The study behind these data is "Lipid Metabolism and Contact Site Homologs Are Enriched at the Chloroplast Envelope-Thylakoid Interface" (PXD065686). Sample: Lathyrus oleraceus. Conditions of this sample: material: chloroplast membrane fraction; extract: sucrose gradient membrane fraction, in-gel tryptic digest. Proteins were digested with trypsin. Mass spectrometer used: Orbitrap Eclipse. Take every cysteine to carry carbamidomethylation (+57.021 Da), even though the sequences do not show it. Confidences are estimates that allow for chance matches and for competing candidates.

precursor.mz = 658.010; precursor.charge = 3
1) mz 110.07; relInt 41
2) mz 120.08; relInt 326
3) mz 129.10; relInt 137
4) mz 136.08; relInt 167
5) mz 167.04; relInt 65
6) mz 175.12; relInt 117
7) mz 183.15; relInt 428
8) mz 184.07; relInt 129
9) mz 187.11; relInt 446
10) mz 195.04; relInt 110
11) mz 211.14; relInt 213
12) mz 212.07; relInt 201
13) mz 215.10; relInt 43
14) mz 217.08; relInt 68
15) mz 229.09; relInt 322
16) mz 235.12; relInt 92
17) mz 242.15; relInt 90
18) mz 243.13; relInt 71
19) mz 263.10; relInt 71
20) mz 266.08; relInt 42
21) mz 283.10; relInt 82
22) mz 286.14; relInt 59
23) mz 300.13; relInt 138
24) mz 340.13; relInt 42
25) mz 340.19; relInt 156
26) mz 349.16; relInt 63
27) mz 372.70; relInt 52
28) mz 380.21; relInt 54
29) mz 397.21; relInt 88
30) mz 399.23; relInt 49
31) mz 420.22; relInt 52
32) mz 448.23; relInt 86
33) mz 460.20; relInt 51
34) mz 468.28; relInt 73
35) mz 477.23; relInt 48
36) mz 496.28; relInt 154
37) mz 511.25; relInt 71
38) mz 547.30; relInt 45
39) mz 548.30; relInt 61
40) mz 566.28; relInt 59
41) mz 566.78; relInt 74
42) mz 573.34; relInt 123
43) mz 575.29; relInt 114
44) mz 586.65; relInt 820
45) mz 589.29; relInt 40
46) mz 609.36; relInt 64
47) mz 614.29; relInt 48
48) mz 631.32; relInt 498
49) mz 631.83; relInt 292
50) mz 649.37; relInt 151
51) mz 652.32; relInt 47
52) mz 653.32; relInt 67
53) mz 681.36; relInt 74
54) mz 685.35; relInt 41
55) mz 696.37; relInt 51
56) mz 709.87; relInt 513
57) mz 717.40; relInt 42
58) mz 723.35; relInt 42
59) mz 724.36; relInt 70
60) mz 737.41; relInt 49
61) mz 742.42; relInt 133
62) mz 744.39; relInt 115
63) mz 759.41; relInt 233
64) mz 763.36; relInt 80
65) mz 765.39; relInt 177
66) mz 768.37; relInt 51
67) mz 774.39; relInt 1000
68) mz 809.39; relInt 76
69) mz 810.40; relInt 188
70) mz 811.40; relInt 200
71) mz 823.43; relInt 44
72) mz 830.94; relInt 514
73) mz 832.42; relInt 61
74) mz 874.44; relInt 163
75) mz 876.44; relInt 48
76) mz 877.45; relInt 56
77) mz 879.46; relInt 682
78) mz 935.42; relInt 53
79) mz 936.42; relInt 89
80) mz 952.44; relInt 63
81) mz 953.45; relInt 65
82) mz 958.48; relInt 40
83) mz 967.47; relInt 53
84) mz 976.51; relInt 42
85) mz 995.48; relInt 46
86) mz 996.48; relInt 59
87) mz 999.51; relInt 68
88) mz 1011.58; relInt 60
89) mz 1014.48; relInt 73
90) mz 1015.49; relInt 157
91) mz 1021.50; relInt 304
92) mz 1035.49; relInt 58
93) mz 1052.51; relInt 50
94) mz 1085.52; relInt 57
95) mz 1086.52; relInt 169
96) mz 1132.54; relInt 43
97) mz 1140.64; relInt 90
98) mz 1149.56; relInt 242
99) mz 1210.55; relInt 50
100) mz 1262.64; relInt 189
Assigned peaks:
imm(F): 120.08
y1: 175.12
internal PL-CO: 183.15
a2: 187.11
internal PL: 211.14
b2: 215.10
internal IQ: 242.15
internal LE: 243.13
internal FD: 263.10
internal EGV: 286.14
internal PLE: 340.19
y7²⁺: 380.21
internal PLEG: 397.21
y4: 420.22
internal PLEGV: 496.28
y9²⁺: 511.25
y10-H2O²⁺: 566.28
y10-NH3²⁺: 566.78
y10²⁺: 575.29
y16³⁺: 586.65
internal PLEGVI: 609.36
y6-NH3: 614.29
y6: 631.32
y11²⁺: 631.83
y12²⁺: 681.36
y13²⁺: 709.87
y7: 759.41
y14-H2O²⁺: 765.39
y14²⁺: 774.39
y15²⁺: 830.94
y8: 874.44
y16²⁺: 879.46
y9: 1021.50
y10-NH3: 1132.54
y10: 1149.56
y11: 1262.64
Ranked matches:
1. DVPLEGVIQFDKPNSSAR, 0.99
Molecular formula: C86H138N24O29
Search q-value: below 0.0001
Organism: Pisum sativum
Precursor neutral mass: 1971.008 Da